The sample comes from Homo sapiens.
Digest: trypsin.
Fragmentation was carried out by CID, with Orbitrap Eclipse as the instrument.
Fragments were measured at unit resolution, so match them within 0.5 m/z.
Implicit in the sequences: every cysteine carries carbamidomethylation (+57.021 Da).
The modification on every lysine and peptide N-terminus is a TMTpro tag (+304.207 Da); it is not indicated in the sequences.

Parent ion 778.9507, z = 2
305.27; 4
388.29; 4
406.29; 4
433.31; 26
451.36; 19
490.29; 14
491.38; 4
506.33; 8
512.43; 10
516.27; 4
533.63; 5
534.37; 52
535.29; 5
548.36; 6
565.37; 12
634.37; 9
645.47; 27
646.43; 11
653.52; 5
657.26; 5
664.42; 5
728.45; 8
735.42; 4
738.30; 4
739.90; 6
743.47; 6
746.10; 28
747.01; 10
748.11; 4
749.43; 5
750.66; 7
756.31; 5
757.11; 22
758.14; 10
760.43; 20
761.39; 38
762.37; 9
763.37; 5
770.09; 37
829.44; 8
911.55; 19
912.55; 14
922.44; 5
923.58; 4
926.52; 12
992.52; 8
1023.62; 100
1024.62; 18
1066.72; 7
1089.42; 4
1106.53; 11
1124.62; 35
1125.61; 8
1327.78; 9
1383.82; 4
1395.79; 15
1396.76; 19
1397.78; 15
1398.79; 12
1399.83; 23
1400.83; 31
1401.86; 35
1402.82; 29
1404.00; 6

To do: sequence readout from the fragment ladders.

The precursor has m/z 778.9507 and charge 2+, which gives a neutral mass of 1555.887 Da.

Stepping through the y ions from the C-terminus, beginning from water plus a proton (19.018):
y1 451.36: +432.34 = K(+304.21)
y2 565.37: +114.01 = N
y ion 926.52: +361.15 = an unread stretch
y ion 1023.62: +97.10 = P
y ion 1124.62: +101.00 = T
Whole peptide (MH+) minus the last y ion: 432.27 = Q with the terminal +304.21

b ions: N-terminus first, starting mass one proton (1.007):
b1 433.31: +432.30 = Q with the terminal +304.21
b2 534.37: +101.06 = T
b ion 992.52: +458.15 = an unread stretch
b ion 1106.53: +114.01 = N
From the final b ion to the whole peptide (MH+ minus water): 432.35 = K(+304.21)

These steps get as far as QTP{361.15}NK, leaving the gaps open.

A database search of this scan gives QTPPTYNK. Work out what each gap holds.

361.15 = PTY (calculated 361.164)
Calculated mass 1555.886 Da; observed 1555.887 Da.

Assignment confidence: 0.99
Peak identities: 1023.62 y6, 534.37 b2, 770.09 prec-18^2+, 1124.62 y7, 433.31 b1, 451.36 y1, 1024.62 y6 isotope, 565.37 y2, 926.52 y5, 1106.53 b7, 512.43 y6^2+, 829.44 y4 or b5, 1125.61 y7 isotope, 992.52 b6, 506.33 a2, 548.36 y2-17, 535.29 b2 isotope, 516.27 b2-18